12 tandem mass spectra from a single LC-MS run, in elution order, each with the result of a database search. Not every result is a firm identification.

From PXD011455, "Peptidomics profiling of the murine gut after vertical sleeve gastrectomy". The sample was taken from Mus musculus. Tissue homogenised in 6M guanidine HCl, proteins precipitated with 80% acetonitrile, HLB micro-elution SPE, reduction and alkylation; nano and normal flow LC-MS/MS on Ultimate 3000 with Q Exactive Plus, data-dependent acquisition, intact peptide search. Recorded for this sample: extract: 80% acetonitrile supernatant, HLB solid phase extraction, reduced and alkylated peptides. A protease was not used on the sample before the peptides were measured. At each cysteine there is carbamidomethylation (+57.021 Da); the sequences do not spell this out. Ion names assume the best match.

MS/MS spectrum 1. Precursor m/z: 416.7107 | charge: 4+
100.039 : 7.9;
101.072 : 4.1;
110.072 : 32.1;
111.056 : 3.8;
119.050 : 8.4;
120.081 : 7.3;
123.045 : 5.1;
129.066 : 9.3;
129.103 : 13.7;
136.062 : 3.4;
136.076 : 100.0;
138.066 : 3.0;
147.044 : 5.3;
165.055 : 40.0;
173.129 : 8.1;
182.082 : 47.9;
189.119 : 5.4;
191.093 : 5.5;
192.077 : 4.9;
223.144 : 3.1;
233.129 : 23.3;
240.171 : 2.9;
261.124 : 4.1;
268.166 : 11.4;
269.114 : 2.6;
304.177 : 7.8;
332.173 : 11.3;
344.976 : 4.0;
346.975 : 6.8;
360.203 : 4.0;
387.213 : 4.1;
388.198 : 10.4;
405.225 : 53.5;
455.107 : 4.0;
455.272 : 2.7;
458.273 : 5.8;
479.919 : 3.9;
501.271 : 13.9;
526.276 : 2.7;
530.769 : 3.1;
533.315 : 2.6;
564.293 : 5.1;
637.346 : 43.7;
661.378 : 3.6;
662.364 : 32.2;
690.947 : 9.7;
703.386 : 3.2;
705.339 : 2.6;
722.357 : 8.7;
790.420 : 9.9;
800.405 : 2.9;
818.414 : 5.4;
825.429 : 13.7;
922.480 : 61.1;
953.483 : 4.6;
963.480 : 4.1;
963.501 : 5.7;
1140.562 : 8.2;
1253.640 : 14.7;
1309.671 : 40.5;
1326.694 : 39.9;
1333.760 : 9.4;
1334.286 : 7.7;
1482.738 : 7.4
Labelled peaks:
* 182.082 = y1 +Y
* 138.066 = b2(2+) +HH
* 332.173 = b5(2+) +FIQ
* 800.405 = b6 +H
* 530.769 = b8(2+) +FL
* 1482.738 = b11 +REH
* 526.276 = HFIQ internal
* 101.072 = Imm-Q
* 110.072 = Imm-H
* 120.081 = Imm-F
* 136.076 = Imm-Y
Sequences that fit: {"HHFIQHFLREHY": "about even", "YGAILGVYMRPSSSY": "less likely"}
More than one peptide fits the precursor and some of the fragments.

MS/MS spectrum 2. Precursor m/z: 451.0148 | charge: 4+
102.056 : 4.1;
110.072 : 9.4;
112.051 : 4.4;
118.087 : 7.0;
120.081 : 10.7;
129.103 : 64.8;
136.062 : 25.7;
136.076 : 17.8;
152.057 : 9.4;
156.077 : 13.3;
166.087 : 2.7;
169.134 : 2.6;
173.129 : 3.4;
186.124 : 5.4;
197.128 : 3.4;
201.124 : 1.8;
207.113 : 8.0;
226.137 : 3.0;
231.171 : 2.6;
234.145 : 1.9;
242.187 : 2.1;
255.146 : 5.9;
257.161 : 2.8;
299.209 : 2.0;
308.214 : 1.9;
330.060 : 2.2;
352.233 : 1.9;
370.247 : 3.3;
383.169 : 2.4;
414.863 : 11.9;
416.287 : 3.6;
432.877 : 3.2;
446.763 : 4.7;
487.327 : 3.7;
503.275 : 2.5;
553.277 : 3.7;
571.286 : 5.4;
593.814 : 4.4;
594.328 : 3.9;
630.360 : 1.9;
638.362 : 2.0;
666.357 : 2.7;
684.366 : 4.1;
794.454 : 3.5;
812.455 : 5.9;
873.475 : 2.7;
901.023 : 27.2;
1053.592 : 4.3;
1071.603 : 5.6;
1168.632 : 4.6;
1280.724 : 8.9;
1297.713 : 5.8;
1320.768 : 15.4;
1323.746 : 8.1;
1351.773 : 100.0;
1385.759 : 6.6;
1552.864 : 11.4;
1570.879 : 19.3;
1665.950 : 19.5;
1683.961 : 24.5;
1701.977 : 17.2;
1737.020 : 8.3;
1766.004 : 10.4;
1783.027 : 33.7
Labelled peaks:
* 118.087 = y1 +V
* 231.171 = y2 +L
* 416.287 = y4 +GK
* 487.327 = y5 +A
* 308.214 = y6(2+) +K
* 571.286 = b5
* 684.366 = b6 +L
* 812.455 = b7 +K
* 1071.603 = b9 +KM
* 593.814 = b10(2+) +D
* 1385.759 = b12 +KA
* 1570.879 = b14 +GK
* 1683.961 = b15 +L
* 383.169 = b3-H2O
* 553.277 = b5-H2O
* 666.357 = b6-H2O
* 794.454 = b7-H2O
* 1053.592 = b9-H2O
* 1552.864 = b14-H2O
* 1665.950 = b15-H2O
* 102.056 = a1
* 446.763 = prec-NH3(4+)
* 901.023 = prec(2+)
* 257.161 = KAG internal
* 299.209 = GLK internal
* 370.247 = AGKL internal
Sequences that fit: {"EDRLGLKKMDKAGKLV": "almost certain"}
Bonds covered: 9 of 15
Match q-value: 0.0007
Residues the ladder does not order: E1-G5, K8-M9, G13-K14

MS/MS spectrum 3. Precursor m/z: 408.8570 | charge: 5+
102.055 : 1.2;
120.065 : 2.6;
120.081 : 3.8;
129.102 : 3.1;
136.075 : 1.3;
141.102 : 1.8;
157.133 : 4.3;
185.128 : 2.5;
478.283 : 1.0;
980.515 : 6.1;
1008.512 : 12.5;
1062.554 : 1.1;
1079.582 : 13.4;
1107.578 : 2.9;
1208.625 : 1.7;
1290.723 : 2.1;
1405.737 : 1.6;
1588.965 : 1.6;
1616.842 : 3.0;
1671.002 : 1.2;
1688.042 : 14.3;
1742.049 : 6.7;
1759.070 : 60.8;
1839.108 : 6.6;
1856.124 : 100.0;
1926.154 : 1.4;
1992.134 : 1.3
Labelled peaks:
* 1588.965 = y13
* 1688.042 = y14 +V
* 1759.070 = y15 +A
* 1856.124 = y16 +P
* 185.128 = b2 +IA
* 1671.002 = y14-NH3
* 1742.049 = y15-NH3
* 1839.108 = y16-NH3
* 157.133 = a2
* 136.075 = Imm-Y
Sequences that fit: {"IAPAVLRALRKNKTLRYG": "about even"}

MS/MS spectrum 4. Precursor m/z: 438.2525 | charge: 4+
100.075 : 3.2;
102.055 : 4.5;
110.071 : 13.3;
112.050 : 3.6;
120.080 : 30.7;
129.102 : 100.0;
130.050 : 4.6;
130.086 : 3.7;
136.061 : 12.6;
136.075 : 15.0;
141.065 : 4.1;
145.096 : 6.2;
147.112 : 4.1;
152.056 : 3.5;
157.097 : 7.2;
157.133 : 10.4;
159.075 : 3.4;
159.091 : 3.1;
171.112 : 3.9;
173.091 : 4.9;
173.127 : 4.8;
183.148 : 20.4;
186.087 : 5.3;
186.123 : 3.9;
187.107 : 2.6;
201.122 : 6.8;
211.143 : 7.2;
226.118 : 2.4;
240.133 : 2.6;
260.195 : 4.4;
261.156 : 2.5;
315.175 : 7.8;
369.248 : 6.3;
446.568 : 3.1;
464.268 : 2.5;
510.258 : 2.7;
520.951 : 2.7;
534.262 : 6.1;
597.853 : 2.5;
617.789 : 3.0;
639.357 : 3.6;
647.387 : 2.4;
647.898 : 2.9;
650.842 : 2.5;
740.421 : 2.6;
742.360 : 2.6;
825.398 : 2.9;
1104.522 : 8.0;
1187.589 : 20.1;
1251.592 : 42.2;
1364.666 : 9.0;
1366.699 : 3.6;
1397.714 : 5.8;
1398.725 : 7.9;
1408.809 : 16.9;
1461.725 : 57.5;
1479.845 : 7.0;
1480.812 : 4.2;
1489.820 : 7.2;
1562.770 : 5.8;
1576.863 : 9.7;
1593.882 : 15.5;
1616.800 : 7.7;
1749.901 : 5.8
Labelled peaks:
* 260.195 = y2 +KL
* 597.853 = y10(2+)
* 647.387 = y11(2+) +V
* 1408.809 = y12 +D
* 1479.845 = y13 +A
* 740.421 = y13(2+)
* 1593.882 = y14 +N
* 157.097 = b2 +GV
* 1576.863 = y14-NH3
* 129.102 = a2
* 102.055 = Imm-E
* 110.071 = Imm-H
Sequences that fit: {"GVNADVEKHLELGKKL": "highly likely"}
Bonds covered: 6 of 15
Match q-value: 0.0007
Residues the ladder does not order: G1-V2, E7-K14, K15-L16

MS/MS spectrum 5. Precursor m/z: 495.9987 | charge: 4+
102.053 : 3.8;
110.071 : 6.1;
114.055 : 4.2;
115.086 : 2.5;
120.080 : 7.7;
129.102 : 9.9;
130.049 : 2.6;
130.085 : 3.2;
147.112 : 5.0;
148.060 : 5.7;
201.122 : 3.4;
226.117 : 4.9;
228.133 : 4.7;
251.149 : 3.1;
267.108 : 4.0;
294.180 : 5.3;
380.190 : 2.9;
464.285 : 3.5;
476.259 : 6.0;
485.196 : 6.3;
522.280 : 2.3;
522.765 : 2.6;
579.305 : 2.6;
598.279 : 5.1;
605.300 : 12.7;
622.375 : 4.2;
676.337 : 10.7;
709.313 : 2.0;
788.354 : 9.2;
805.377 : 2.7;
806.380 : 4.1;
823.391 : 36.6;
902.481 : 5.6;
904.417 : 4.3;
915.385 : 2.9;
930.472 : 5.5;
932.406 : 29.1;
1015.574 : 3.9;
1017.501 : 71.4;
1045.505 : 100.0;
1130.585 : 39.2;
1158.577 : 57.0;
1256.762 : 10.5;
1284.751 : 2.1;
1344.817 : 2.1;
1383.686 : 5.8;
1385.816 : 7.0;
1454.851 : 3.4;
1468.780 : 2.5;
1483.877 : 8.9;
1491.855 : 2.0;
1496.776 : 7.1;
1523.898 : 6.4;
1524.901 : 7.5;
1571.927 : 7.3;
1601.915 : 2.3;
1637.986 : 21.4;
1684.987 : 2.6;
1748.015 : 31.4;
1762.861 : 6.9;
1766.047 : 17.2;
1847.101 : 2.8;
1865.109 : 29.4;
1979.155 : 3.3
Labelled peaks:
* 148.060 = y1 +E
* 485.196 = y4 +HEA
* 598.279 = y5 +I
* 823.391 = y7 +PQ
* 788.354 = b7
* 932.406 = b9 +SG
* 1045.505 = b10 +L
* 1158.577 = b11 +L
* 1383.686 = b13 +PQ
* 1496.776 = b14 +I
* 1762.861 = b16 +HE
* 130.049 = y1-H2O
* 709.313 = y6-NH3
* 805.377 = y7-H2O
* 915.385 = b9-NH3
* 904.417 = a9
* 1017.501 = a10
* 1130.585 = a11
* 1468.780 = a14
* 226.117 = PQ internal
* 251.149 = IH internal
* 267.108 = HE internal
* 380.190 = IHE internal
* 476.259 = PQIH internal
* 605.300 = PQIHE internal
* 676.337 = PQIHEA internal
* 102.053 = Imm-E
* 110.071 = Imm-H
Sequences that fit: {"DRSASRDSGLLPQIHEAE": "highly likely"}
Bonds covered: 8 of 17
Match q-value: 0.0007
Residues the ladder does not order: D1-D7, S8-G9, P12-Q13, H15-E16

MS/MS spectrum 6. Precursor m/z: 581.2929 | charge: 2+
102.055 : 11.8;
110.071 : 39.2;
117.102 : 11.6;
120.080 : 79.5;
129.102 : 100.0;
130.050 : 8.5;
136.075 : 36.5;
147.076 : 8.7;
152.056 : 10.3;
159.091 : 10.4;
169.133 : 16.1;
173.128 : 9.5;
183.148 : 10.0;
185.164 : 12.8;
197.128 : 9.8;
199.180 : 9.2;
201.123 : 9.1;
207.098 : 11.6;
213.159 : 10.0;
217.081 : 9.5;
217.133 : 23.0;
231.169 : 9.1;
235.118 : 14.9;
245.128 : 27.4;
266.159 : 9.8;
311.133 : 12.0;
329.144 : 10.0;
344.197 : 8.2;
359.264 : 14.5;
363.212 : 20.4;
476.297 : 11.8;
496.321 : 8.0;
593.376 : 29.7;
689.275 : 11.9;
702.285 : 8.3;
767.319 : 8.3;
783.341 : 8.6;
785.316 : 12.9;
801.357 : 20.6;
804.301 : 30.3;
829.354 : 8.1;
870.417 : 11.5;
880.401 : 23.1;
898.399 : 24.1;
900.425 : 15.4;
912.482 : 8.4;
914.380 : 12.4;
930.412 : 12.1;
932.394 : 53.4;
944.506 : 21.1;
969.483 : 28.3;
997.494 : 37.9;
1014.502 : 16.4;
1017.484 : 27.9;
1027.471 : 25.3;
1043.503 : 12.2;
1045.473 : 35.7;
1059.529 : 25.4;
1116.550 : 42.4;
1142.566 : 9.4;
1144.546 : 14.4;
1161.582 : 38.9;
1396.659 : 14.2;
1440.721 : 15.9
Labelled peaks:
* 117.102 = y1 +V-(-0.98)
* 1014.502 = y9
* 245.128 = b2 +FP
* 344.197 = b3 +V
* 689.275 = b6 +DDD
* 804.301 = b7 +D
* 932.394 = b8 +K
* 1045.473 = b9 +I
* 801.357 = y7-NH3
* 900.425 = y8-NH3
* 914.380 = b8-H2O
* 1027.471 = b9-H2O
* 217.133 = a2
* 1017.484 = a9
* 120.080 = Imm-F
Sequences that fit: {"FPVDDDDKIV-(-0.98)": "almost certain"}
Bonds covered: 7 of 9
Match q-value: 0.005
Residues the ladder does not order: none

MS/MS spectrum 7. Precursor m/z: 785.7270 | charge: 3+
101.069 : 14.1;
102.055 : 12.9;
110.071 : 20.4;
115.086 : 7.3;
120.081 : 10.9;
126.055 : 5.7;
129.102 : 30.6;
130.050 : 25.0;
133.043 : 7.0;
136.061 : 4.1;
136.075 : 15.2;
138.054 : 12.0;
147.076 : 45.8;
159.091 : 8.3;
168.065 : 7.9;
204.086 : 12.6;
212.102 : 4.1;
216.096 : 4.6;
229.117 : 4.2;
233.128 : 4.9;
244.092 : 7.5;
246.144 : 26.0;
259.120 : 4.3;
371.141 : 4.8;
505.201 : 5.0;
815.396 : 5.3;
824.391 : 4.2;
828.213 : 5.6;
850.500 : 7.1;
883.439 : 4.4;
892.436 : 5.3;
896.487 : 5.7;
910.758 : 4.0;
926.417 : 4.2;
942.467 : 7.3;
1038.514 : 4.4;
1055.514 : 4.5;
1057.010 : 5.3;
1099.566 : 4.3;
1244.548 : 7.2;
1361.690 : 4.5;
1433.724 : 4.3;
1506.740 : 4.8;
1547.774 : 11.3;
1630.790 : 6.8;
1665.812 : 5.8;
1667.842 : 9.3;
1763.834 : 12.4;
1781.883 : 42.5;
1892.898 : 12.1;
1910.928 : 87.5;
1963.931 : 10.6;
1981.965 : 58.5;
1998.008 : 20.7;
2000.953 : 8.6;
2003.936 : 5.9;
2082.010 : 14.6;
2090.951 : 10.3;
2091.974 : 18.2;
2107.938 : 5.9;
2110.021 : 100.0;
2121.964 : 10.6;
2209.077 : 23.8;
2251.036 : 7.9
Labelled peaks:
* 147.076 = y1 +Q
* 246.144 = y2 +V
* 244.092 = b2 +NE
* 505.201 = b4 +NF
* 1781.883 = b16
* 1910.928 = b17 +E
* 1981.965 = b18 +A
* 2110.021 = b19 +Q
* 1055.514 = b19(2+)
* 2209.077 = b20 +V
* 130.050 = y1-NH3
* 229.117 = y2-NH3
* 216.096 = a2
* 102.055 = Imm-E
* 110.071 = Imm-H
* 120.081 = Imm-F
Sequences that fit: {"NENFVGHQVLRISATDEAQVQ": "highly likely"}
Bonds covered: 7 of 20
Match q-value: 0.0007
Residues the ladder does not order: N1-E2, N3-F4, V5-D16

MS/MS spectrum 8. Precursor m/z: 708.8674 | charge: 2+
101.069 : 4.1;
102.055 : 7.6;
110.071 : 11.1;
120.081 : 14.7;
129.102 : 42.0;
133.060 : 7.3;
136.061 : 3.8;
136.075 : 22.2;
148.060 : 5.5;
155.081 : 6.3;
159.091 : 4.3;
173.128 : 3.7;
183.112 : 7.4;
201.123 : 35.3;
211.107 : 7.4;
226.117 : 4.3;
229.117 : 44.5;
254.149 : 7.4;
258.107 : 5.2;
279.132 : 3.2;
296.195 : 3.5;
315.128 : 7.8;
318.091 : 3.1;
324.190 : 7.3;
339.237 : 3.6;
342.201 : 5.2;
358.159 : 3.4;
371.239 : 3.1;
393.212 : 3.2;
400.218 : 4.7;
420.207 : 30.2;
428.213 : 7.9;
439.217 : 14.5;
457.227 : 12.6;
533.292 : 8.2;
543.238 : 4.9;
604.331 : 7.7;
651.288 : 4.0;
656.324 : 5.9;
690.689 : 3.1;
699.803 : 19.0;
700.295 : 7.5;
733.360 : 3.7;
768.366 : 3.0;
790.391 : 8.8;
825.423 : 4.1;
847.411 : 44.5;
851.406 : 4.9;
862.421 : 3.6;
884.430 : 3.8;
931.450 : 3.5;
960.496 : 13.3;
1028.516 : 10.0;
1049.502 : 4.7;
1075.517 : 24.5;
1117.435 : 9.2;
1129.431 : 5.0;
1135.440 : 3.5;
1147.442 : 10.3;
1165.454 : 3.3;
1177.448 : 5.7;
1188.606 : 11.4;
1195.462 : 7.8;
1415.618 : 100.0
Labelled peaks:
* 148.060 = y1 +E
* 420.207 = y4 +KGS
* 533.292 = y5 +I
* 604.331 = y6 +A
* 790.391 = y8 +GE
* 847.411 = y9 +G
* 960.496 = y10 +L
* 1075.517 = y11 +D
* 1188.606 = y12 +I
* 229.117 = b2 +EV
* 342.201 = b3 +I
* 457.227 = b4 +D
* 884.430 = b9
* 211.107 = b2-H2O
* 324.190 = b3-H2O
* 439.217 = b4-H2O
* 102.055 = a1
* 201.123 = a2
* 258.107 = GEA internal
* 315.128 = GGEA internal
Sequences that fit: {"EVIDLGGEAIKGSE": "almost certain"}
Bonds covered: 9 of 13
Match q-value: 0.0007
Residues the ladder does not order: E1-V2, G7-E8, K11-S13

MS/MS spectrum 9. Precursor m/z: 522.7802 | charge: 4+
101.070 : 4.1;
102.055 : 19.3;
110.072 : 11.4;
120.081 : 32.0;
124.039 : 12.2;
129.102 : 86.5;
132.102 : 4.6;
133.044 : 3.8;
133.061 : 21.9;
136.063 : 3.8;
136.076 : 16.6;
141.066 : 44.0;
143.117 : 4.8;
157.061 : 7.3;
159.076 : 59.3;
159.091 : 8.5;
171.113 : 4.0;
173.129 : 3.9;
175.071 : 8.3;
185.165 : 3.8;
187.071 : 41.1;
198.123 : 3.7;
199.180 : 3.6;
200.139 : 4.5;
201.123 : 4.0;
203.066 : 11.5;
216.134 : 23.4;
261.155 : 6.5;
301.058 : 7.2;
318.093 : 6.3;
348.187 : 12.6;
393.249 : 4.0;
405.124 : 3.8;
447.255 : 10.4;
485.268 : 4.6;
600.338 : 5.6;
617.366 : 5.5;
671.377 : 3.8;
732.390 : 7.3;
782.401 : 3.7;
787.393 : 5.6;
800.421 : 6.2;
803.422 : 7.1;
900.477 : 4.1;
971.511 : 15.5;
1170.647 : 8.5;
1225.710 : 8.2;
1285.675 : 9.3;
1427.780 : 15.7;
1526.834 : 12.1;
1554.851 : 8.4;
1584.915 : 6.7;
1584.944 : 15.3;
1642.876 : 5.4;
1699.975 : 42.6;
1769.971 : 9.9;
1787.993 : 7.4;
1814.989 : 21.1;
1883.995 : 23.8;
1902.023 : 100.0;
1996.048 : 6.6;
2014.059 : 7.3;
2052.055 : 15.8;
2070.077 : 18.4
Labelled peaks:
* 133.061 = y1 +N
* 261.155 = y2 +K
* 348.187 = y3 +S
* 447.255 = y4 +V
* 617.366 = y6 +GI
* 732.390 = y7 +D
* 803.422 = y8 +A
* 1584.944 = y15
* 1699.975 = y16 +D
* 1814.989 = y17 +D
* 1902.023 = y18 +S
* 187.071 = b2 +GE
* 1285.675 = b12
* 600.338 = y6-NH3
* 1883.995 = y18-H2O
* 2014.059 = y19-NH3
* 159.076 = a2
* 143.117 = GI-CO internal
* 171.113 = GI internal
* 173.129 = SI-CO internal
* 175.071 = SD-CO internal
* 198.123 = SK-H2O internal
* 200.139 = AK internal
* 201.123 = SI internal
* 203.066 = SD internal
* 216.134 = SK internal
* 318.093 = SDD internal
* 405.124 = SDDS internal
* 102.055 = Imm-E
Sequences that fit: {"GESDDSILRLAKADGIVSKN": "almost certain"}
Bonds covered: 11 of 19
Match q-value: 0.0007
Residues the ladder does not order: G1-E2, S6-K12, G15-I16

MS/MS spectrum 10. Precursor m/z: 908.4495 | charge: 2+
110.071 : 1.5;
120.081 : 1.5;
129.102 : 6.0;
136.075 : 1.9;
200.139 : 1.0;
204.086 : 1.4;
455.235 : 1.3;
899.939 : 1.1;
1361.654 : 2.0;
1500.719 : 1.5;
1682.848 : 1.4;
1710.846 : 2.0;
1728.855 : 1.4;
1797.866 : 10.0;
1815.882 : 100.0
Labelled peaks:
* 1361.654 = y10
* 455.235 = b4
* 1500.719 = b11
* 1710.846 = b13 +PI
* 1682.848 = a13
* 899.939 = prec-NH3(2+)
* 1815.882 = prec
* 136.075 = Imm-Y
Sequences that fit: {"NPSRPWWERYQPIS": "about even"}

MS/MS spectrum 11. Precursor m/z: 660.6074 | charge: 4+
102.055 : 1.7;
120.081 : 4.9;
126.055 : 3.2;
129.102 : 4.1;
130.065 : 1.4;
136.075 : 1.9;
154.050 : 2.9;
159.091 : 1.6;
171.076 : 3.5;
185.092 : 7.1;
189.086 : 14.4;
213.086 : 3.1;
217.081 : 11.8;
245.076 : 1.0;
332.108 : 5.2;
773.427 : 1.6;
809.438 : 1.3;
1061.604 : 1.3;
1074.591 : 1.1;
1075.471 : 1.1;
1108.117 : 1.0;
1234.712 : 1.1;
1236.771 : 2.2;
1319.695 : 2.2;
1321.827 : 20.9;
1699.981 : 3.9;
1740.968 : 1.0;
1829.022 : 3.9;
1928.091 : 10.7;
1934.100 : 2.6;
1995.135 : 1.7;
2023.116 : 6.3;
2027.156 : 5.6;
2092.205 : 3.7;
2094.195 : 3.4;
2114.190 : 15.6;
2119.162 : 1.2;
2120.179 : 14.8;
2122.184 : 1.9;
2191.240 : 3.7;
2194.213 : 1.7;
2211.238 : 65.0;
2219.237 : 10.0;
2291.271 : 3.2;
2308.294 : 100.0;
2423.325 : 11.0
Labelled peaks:
* 773.427 = y6
* 1074.591 = y9 +STL
* 1699.981 = y14
* 1829.022 = y15 +E
* 1928.091 = y16 +V
* 2027.156 = y17 +V
* 2114.190 = y18 +S
* 2211.238 = y19 +P
* 2308.294 = y20 +P
* 2423.325 = y21 +D
* 217.081 = b2 +SE
* 332.108 = b3 +D
* 2194.213 = y19-NH3
* 2291.271 = y20-NH3
* 189.086 = a2
* 185.092 = PS internal
* 213.086 = DP internal
* 245.076 = ED internal
* 102.055 = Imm-E
* 159.091 = Imm-W
Sequences that fit: {"SEDPPSVVEVRKLESTLIREWVA": "highly likely"}
Bonds covered: 10 of 22
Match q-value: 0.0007
Residues the ladder does not order: S1-E2, V10-E14, S15-L17, I18-A23

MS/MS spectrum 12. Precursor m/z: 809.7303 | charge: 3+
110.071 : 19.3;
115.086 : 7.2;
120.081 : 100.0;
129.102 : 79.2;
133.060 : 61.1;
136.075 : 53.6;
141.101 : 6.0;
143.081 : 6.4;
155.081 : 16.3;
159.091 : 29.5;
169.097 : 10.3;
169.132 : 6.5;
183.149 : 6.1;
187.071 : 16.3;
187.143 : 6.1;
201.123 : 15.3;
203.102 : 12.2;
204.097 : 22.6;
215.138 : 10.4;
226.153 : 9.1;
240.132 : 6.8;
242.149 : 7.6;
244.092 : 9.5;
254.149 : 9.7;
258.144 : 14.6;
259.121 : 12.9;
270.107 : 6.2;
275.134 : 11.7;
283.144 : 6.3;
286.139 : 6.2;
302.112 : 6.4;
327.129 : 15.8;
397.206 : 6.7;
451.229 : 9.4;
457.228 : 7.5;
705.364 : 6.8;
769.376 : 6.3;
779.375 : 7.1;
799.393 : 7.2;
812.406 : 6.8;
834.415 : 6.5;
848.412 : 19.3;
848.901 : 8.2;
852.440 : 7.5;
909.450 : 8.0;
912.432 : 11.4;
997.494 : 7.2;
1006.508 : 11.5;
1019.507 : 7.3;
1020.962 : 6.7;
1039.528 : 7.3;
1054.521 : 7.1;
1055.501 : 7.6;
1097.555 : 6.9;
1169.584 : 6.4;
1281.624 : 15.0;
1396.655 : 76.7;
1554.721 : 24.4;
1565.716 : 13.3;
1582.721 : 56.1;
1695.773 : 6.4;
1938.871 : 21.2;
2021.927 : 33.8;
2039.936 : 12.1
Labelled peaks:
* 133.060 = y1 +N
* 204.097 = y2 +A
* 275.134 = y3 +A
* 155.081 = b2 +PG
* 254.149 = b3 +V
* 1019.507 = b9
* 1281.624 = b11 +YV
* 1396.655 = b12 +D
* 1582.721 = b13 +W
* 848.412 = b14(2+) +I
* 912.432 = b15(2+) +Q
* 1938.871 = b16 +D
* 2039.936 = b17 +T
* 187.071 = y2-NH3
* 1565.716 = b13-NH3
* 2021.927 = b17-H2O
* 226.153 = a3
* 115.086 = AA-CO internal
* 143.081 = AA internal
* 187.143 = TI-CO internal
* 215.138 = TI internal
* 242.149 = IQ internal
* 244.092 = QD internal
* 302.112 = DW internal
* 136.075 = Imm-Y
* 159.091 = Imm-W
Sequences that fit: {"PGVYTKVCNYVDWIQDTIAAN": "almost certain"}
Bonds covered: 13 of 20
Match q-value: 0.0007
Residues the ladder does not order: P1-G2, Y4-N9, Y10-V11